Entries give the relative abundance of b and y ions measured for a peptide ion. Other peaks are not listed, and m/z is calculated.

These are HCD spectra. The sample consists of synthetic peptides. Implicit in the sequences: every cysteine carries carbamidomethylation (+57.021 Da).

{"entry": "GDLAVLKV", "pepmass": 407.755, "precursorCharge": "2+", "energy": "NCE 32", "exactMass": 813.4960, "peaks": {"118.086": [11, "y1"],"173.056": [20, "b2"],"246.181": [100, "y2"],"286.140": [38, "b3"],"357.177": [15, "b4"],"359.265": [42, "y3"],"456.245": [7, "b5"],"458.334": [35, "y4"],"529.371": [58, "y5"],"642.455": [8, "y6"]}}

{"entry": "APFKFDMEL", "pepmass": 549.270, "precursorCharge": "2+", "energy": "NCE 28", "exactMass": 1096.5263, "peaks": {"132.102": [64, "y1"],"169.097": [18, "b2"],"261.145": [5, "y2"],"316.166": [6, "b3"],"353.682": [6, "b6++"],"419.202": [11, "b7++"],"483.723": [22, "b8++"],"513.752": [100, "y8++"],"706.356": [22, "b6"],"782.375": [11, "y6"],"837.396": [51, "b7"],"929.444": [43, "y7"],"966.439": [73, "b8"],"1026.496": [8, "y8"]}}

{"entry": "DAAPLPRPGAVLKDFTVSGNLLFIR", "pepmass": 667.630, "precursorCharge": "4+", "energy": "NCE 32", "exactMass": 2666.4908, "peaks": {"175.119": [9, "y1"],"187.071": [100, "b2"],"258.108": [20, "b3"],"274.681": [1, "y4++"],"288.203": [6, "y2"],"355.161": [2, "b4"],"435.271": [33, "y3"],"548.355": [39, "y4"],"661.440": [10, "y5"],"734.092": [9, "y20+++"],"755.425": [4, "y13++"],"771.786": [1, "y21+++"],"775.482": [7, "y6"],"804.137": [38, "y22+++"],"811.967": [1, "y14++"],"818.452": [4, "b8"],"825.454": [2, "b16++"],"827.816": [4, "y23+++"],"832.504": [19, "y7"],"861.501": [1, "y15++"],"874.988": [1, "b17++"],"875.473": [9, "b9"],"919.536": [41, "y8"],"946.510": [1, "b10"],"974.057": [1, "y18++"],"1004.037": [5, "b20++"],"1018.604": [16, "y9"],"1045.579": [1, "b11"],"1100.634": [3, "y20++"],"1119.652": [13, "y10"],"1158.663": [2, "b12"],"1266.720": [5, "y11"],"1381.747": [8, "y12"]}}

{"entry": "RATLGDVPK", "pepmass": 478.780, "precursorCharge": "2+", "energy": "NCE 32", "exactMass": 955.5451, "peaks": {"147.113": [8, "y1"],"244.166": [58, "y2"],"343.234": [8, "y3"],"499.299": [2, "b5"],"614.326": [100, "b6"],"713.394": [41, "b7"]}}

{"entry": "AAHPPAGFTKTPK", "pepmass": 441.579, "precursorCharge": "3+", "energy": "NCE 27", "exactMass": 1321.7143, "peaks": {"143.081": [2, "b2"],"147.113": [3, "y1"],"244.166": [14, "y2"],"280.140": [32, "b3"],"287.682": [4, "y5++"],"345.213": [6, "y3"],"377.193": [2, "b4"],"389.727": [4, "y7++"],"473.308": [5, "y4"],"473.771": [17, "y9++"],"522.298": [100, "y10++"],"540.285": [3, "b11++"],"545.283": [3, "b6"],"574.356": [13, "y5"],"590.827": [5, "y11++"],"602.305": [16, "b7"],"721.424": [2, "y6"],"749.373": [5, "b8"],"778.446": [5, "y7"],"849.483": [3, "y8"],"946.536": [5, "y9"]}}

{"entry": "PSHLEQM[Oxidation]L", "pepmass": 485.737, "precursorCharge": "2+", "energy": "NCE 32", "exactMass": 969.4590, "peaks": {"132.102": [34, "y1"],"185.092": [22, "b2"],"279.137": [29, "y2"],"282.642": [14, "b5++"],"322.151": [33, "b3"],"346.672": [100, "b6++"],"420.189": [20, "b7++"],"435.235": [32, "b4"],"564.278": [48, "b5"],"692.336": [93, "b6"],"839.372": [15, "b7"]}}

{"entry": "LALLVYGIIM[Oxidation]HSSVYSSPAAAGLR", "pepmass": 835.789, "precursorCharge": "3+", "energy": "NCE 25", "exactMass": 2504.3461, "peaks": {"175.119": [2, "y1"],"185.128": [17, "b2"],"298.213": [41, "b3"],"328.198": [15, "y7++"],"411.297": [24, "b4"],"510.365": [24, "b5"],"558.336": [5, "y6"],"655.389": [54, "y7"],"673.428": [12, "b6"],"701.857": [5, "y14++"],"730.450": [5, "b7"],"742.421": [24, "y8"],"775.375": [5, "y15++"],"829.453": [34, "y9"],"831.917": [12, "y16++"],"838.958": [2, "b15++"],"843.534": [5, "b8"],"882.474": [5, "b16++"],"888.459": [10, "y17++"],"916.970": [51, "y18++"],"992.516": [41, "y10"],"998.501": [100, "y19++"],"1048.036": [68, "y20++"],"1091.584": [5, "y11"],"1104.578": [24, "y21++"],"1161.120": [5, "y22++"],"1196.638": [5, "y23++"],"1513.845": [5, "b14"]}}